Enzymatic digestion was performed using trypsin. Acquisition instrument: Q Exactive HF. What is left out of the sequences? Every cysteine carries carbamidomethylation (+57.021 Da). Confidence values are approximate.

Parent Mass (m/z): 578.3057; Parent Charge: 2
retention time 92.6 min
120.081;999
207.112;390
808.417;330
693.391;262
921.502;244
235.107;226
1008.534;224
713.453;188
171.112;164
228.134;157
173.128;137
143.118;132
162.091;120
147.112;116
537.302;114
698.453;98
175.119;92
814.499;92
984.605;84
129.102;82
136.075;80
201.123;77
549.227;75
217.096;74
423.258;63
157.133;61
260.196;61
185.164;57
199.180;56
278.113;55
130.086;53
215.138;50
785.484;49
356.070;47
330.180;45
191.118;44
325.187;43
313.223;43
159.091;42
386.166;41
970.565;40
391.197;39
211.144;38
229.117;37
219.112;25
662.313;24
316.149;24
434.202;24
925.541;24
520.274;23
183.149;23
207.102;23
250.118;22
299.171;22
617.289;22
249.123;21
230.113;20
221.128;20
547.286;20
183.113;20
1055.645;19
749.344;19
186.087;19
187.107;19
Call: FSLDGVNYIK - high, 99%
PTMs: none; Calculated monoisotopic mass: 1154.5972 Da; Neutral mass: 1154.597 Da
Annotation:
120.081;999 "imm. F"
207.112;390 "a2"
808.417;330 "y7"
693.391;262 "y6"
921.502;244 "y8"
235.107;226 "b2"
1008.534;224 "y9"
713.453;188 "none"
171.112;164 "none"
228.134;157 "none"
173.128;137 "internal SL-CO"
143.118;132 "none"
162.091;120 "none"
147.112;116 "y1"
537.302;114 "y4"
698.453;98 "none"
175.119;92 "none"
814.499;92 "none"
984.605;84 "none"
129.102;82 "y1-H2O"
136.075;80 "imm. Y"
201.123;77 "internal SL"
549.227;75 "none"
217.096;74 "b2-H2O"
423.258;63 "y3"
157.133;61 "none"
260.196;61 "y2"
185.164;57 "none"
199.180;56 "none"
278.113;55 "internal NY"
130.086;53 "y1-NH3"
215.138;50 "none"
785.484;49 "none"
356.070;47 "none"
330.180;45 "b3-H2O"
191.118;44 "none"
325.187;43 "none"
313.223;43 "none"
159.091;42 "none"
386.166;41 "internal DGVN"
970.565;40 "none"
391.197;39 "internal NYI"
211.144;38 "none"
229.117;37 "internal LD"
219.112;25 "none"
662.313;24 "none"
316.149;24 "internal SLD"
434.202;24 "internal GVNY"
925.541;24 "none"
520.274;23 "y4-NH3"
183.149;23 "none"
207.102;23 "none"
250.118;22 "internal NY-CO"
299.171;22 "none"
617.289;22 "none"
249.123;21 "none"
230.113;20 "none"
221.128;20 "none"
547.286;20 "none"
183.113;20 "internal SL-H2O"
1055.645;19 "none"
749.344;19 "none"
186.087;19 "none"
187.107;19 "none"